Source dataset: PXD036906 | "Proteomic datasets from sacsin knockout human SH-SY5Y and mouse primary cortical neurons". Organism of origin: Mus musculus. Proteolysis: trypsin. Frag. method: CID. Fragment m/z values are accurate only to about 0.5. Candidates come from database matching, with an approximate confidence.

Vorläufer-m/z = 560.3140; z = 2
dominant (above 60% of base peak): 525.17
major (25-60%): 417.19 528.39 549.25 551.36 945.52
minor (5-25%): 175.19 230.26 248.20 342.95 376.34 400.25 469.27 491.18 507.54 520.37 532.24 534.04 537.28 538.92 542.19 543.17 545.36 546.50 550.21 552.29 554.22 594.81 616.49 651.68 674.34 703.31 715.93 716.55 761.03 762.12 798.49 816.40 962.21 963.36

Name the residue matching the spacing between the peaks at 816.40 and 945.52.
A residue mass of 129.04, that of glutamate (E), matches the observed gap of 129.12.

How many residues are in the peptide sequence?
Number of residues: 8.

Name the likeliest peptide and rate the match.
[+229.1629]-SEGLSLER (0.95)

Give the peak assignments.
175.19 y1
400.25 y3-17
417.19 y3
551.36 prec-18(2+)
674.34 y6
703.31 b5
798.49 b6-18
816.40 b6
945.52 b7